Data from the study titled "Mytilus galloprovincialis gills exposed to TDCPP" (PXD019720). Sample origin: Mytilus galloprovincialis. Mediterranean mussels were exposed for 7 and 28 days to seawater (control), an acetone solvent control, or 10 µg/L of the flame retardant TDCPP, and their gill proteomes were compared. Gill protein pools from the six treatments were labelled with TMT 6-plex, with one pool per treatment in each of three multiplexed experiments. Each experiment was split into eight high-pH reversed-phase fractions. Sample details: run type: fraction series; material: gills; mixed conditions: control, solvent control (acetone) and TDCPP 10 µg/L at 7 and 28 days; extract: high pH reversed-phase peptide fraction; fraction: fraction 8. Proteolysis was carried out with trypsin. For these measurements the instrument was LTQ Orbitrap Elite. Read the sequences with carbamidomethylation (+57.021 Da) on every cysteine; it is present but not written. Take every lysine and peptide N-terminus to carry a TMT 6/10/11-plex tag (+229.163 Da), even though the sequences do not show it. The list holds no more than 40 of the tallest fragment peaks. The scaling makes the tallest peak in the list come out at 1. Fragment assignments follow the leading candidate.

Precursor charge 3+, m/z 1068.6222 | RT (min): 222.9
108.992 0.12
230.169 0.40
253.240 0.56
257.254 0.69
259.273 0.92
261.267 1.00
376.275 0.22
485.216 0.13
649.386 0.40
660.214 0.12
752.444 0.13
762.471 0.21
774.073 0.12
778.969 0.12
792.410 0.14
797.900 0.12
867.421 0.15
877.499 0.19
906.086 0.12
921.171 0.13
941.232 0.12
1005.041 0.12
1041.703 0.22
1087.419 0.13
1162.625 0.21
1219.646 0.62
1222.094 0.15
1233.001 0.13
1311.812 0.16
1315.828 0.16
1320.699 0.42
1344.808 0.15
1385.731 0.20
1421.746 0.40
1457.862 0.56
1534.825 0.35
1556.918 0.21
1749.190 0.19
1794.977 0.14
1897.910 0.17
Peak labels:
* 1219.65 = y9
* 1457.86 = b10
* 1320.70 = y10
* 230.17 = cleaved tag
* 1421.75 = y11
* 649.39 = y3
* 1534.83 = y12
* 376.28 = y1
* 1041.70 = b5
* 762.47 = y4
* 1162.63 = y8
* 1556.92 = b11
* 877.50 = y5
* 778.97 = b11++
Best match: IDKILSSGANVILTTGGIDDLCLK
Confidence: 0.99
Mods: only the fixed ones
Chemical formula: C133[13C]12H250N31[15N]3O43S
Calculated monoisotopic mass: 3202.8455 Da
Error: -0.2 ppm
Backbone bonds with an ion: 12 of 23
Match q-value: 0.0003
Source protein: T-complex protein 1 subunit alpha (MGAL_10B085441, A0A8B6DIG2)
Residues: 286-309
Precursor neutral mass: 3202.845 Da
Order not fixed by the main ion series: I1-L5, S6-N10, G17-D19, C22-L23